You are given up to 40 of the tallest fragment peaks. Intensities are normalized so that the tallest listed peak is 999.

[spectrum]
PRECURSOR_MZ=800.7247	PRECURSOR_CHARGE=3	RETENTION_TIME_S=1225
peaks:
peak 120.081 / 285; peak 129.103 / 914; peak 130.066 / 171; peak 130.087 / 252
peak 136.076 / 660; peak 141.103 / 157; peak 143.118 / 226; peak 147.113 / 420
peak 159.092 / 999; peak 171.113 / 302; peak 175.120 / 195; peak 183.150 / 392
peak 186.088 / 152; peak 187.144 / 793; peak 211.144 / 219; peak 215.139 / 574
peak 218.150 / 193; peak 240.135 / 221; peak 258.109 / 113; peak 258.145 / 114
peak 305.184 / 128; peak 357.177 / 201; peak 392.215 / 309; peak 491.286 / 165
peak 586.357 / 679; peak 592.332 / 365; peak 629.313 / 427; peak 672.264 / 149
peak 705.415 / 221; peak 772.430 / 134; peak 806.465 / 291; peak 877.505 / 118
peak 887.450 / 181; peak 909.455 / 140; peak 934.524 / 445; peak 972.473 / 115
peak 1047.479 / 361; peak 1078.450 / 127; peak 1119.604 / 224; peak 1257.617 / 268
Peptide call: VAADVKEYEREN[Deamidated]VDTFEASVK
Est. probability: 30%
Next best: VAADVKEYERENVDTFEASVK isolated at M+1, 15%; something unlisted, 55%
Deamidation and a 13C precursor both add about 1 Da.
Measured neutral mass: 2399.152 Da
Assignments (first sequence): 147.113 is y1 | 171.113 is b2 | 357.177 is b4 | 129.103 is y1-H2O | 130.087 is y1-NH3 | 258.145 is y5-H2O++ | 143.118 is a2 | 120.081 is imm(F) | 136.076 is imm(Y)

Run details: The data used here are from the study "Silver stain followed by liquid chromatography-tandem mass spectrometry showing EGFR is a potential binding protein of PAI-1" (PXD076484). The sample is from Homo sapiens. Conditions of this sample: strain: Panc-1; material: pancreatic ductal adenocarcinoma cells; treatment: pull-down with bait Flag-PAI-1; extract: anti-Flag immunoprecipitate. Digestion of the proteins employed trypsin. Acquisition details: instrument Q Exactive Plus, fragmentation HCD.